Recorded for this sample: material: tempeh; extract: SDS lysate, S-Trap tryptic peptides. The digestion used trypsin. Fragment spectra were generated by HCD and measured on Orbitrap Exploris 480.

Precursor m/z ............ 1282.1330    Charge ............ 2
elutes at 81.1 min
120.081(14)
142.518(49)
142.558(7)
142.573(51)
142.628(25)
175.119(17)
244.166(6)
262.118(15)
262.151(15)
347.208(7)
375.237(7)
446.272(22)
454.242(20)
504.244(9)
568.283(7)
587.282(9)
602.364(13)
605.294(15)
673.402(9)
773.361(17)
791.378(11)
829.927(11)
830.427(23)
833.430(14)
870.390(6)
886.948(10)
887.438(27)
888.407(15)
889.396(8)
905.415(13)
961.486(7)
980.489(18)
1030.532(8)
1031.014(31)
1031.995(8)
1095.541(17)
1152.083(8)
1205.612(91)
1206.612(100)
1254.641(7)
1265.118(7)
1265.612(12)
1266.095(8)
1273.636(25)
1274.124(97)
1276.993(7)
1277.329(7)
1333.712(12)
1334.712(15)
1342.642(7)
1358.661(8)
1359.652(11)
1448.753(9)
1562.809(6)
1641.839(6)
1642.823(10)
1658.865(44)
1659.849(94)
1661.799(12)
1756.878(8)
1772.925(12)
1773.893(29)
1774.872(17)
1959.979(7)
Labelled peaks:
175.119 → y1 +R
262.151 → y2 +S
375.237 → y3 +L
446.272 → y4 +A
602.364 → y6 +GV
673.402 → y7 +A
833.430 → y8 +C[+57.0215]
961.486 → y9 +Q
1205.612 → y11 +PF
1333.712 → y12 +K
1658.865 → y15 +PNN
829.927 → y15++
886.948 → y16++ +N
262.118 → b3 +GGF
504.244 → b5 +IE
605.294 → b6 +T
791.378 → b7 +W
905.415 → b8 +N
1358.661 → b12
1641.839 → y15-NH3
587.282 → b6-H2O
773.361 → b7-H2O
454.242 → PNNK internal
120.081 → immonium F
1206.612 → y11 iso1
1334.712 → y12 iso1
First choice: GGFIETWNPNNKPFQC[+57.0215]AGVALSR
Posterior probability: 99%
Also possible: none close
Theoretical neutral mass: 2562.2438 Da; Error: +3.0 ppm; Cleavages seen: 15 of 22; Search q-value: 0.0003; Observed mass: 2562.251 Da; Specificity: one end was not made by the enzyme; Order not shown by the fragments: G1-F3, I4-E5, P9-N11, P13-F14, G18-V19